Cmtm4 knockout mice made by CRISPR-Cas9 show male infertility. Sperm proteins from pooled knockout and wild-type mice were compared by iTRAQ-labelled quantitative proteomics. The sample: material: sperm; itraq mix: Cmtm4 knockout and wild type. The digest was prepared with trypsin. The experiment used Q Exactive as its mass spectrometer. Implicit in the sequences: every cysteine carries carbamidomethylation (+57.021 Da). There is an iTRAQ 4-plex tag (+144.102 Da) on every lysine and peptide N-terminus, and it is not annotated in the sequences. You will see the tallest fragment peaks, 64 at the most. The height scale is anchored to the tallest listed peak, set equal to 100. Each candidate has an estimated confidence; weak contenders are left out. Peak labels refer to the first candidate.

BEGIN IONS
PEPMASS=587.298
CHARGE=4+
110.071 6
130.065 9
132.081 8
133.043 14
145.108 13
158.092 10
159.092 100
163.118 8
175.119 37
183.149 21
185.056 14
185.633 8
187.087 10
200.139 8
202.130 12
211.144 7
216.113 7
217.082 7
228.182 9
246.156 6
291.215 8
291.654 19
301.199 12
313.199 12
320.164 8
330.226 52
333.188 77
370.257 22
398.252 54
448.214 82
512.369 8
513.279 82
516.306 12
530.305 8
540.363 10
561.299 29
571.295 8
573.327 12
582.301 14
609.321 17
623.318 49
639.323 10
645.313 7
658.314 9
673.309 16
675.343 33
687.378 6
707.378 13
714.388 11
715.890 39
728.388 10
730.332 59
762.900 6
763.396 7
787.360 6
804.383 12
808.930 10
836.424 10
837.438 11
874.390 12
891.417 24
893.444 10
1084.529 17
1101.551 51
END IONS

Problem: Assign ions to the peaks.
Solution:
175.119	y1 +R
246.156	y2 +A
333.188	y3 +S
448.214	y4 +D
561.299	y5 +L
675.343	y6 +N
804.383	y7 +E
891.417	y8 +S
1101.551	y10 +PI
687.378	y11++ +K
715.890	y12++ +G
808.930	y13++ +W
837.438	y14++ +G
202.130	b1 +G
398.252	b3 +PV
513.279	b4 +D
673.309	b5 +C
730.332	b6 +G
623.318	b9++ +WGK
728.388	b11++ +PI
836.424	b13++ +SE
893.444	b14++ +N
158.092	y1-NH3
658.314	y6-NH3
787.360	y7-NH3
874.390	y8-NH3
1084.529	y10-NH3
707.378	y12-NH3++
762.900	b12-H2O++
763.396	b12-NH3++
370.257	a3
645.313	a5
183.149	internal PI-CO
211.144	internal PI
217.082	internal SE
330.226	internal GK
516.306	internal WGK
540.363	internal GKPI
573.327	internal GWGK
133.043	imm(C(cam))
159.092	imm(W)
145.108	tag ion

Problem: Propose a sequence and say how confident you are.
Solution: GPVDCGWGKPISENLDSAR - 99%

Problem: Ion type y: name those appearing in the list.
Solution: y1, y2, y3, y4, y5, y6, y7, y8, y10, y11, y12, y13 and y14.

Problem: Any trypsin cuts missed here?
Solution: Missed cleavages: none.